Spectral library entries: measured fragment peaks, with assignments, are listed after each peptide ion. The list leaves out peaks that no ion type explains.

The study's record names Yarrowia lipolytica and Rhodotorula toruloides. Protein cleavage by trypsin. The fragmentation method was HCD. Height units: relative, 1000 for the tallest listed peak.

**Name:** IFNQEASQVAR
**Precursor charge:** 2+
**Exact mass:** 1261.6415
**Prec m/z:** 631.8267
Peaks
120.080  232 [imm(F)]
175.119  103 [y(1)]
228.133  24 [internal QV]
233.165  536 [a(2)]
243.109  172 [internal NQ]
246.156  147 [y(2)]
261.160  270 [b(2)]
262.118  80 [internal FN]
345.225  96 [y(3)]
372.153  53 [internal NQE]
375.203  97 [b(3)]
390.180  39 [internal FNQ]
435.726  76 [y(8)-H2O++]
443.192  21 [internal NQEA]
444.731  39 [y(8)++]
473.284  78 [y(4)]
493.239  46 [y(9)-NH3++]
501.752  138 [y(9)++]
503.262  61 [b(4)]
519.223  28 [internal FNQE]
560.315  317 [y(5)]
566.774  35 [y(10)-NH3++]
575.286  109 [y(10)++]
615.277  19 [b(5)-NH3]
623.314  119 [parent-NH3++]
742.388  48 [y(7)-H2O]
760.395  667 [y(7)]
870.437  23 [y(8)-H2O]
871.426  81 [y(8)-NH3]
888.453  471 [y(8)]
985.469  185 [y(9)-NH3]
1002.496  1000 [y(9)]
1132.536  71 [y(10)-NH3]
1149.563  165 [y(10)]
How sure: 0.99

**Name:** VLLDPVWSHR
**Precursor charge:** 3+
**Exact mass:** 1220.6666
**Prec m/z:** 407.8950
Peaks
110.071  47 [imm(H)]
159.091  92 [imm(W)]
169.132  239 [internal PV-CO]
175.118  125 [y(1)]
185.164  511 [a(2)]
197.127  141 [internal PV]
199.179  124 [internal LL-CO]
201.123  78 [internal LD-CO]
213.159  164 [b(2)]
227.175  46 [internal LL]
229.118  79 [internal LD]
284.635  56 [y(4)-NH3++]
293.147  51 [y(4)++]
342.204  57 [internal LLD]
382.184  52 [y(3)-NH3]
391.207  789 [y(6)++]
399.209  237 [y(3)]
448.722  130 [y(7)++]
505.262  104 [y(8)++]
538.322  70 [b(5)]
567.279  49 [y(4)-H2O]
585.287  1000 [y(4)]
684.356  260 [y(5)]
781.408  601 [y(6)]
896.437  166 [y(7)]
How sure: 0.99

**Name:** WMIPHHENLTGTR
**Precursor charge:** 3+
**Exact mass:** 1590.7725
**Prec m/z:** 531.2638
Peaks
159.091  286 [imm(W)]
175.119  111 [y(1)]
290.132  272 [a(2)]
318.127  221 [b(2)]
333.188  84 [y(3)]
434.236  175 [y(4)]
464.235  209 [y(8)++]
514.724  128 [b(8)-NH3++]
525.590  705 [parent-NH3+++]
572.287  106 [y(10)-H2O++]
581.292  1000 [y(10)++]
637.834  377 [y(11)++]
661.363  116 [y(6)]
703.354  255 [y(12)++]
790.405  180 [y(7)]
927.463  333 [y(8)]
1161.570  67 [y(10)]
How sure: 0.99

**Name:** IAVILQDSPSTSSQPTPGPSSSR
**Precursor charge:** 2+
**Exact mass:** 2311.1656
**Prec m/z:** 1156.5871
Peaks
175.119  35 [y(1)]
185.127  109 [b(2)]
227.175  32 [internal IL]
242.148  37 [internal LQ]
262.150  49 [y(2)]
284.196  427 [b(3)]
349.182  59 [y(3)]
355.232  38 [internal ILQ]
357.177  28 [internal LQD]
369.285  143 [a(4)]
397.280  369 [b(4)]
444.208  28 [internal LQDS]
470.260  48 [internal ILQD]
510.364  115 [b(5)]
533.268  78 [y(5)]
590.289  61 [y(6)]
638.422  99 [b(6)]
687.341  996 [y(7)]
736.847  32 [y(15)++]
753.448  114 [b(7)]
788.388  51 [y(8)]
822.469  54 [b(8)-H2O]
840.479  132 [b(8)]
867.425  45 [y(9)-H2O]
885.440  1000 [y(9)]
892.906  32 [y(18)-H2O++]
901.909  42 [y(18)++]
958.452  78 [y(19)++]
1013.495  113 [y(10)]
1014.994  32 [y(20)++]
1100.530  158 [y(11)]
1187.562  185 [y(12)]
1212.639  40 [b(12)]
1281.672  39 [b(13)-H2O]
1288.615  82 [y(13)]
1375.643  70 [y(14)]
1409.714  72 [b(14)-H2O]
1427.732  96 [b(14)]
1454.683  28 [y(15)-H2O]
1455.658  24 [y(15)-NH3]
1472.692  826 [y(15)]
1559.724  376 [y(16)]
1625.821  54 [b(16)]
1674.750  325 [y(17)]
1784.792  33 [y(18)-H2O]
1802.804  244 [y(18)]
1915.886  130 [y(19)]
How sure: 0.99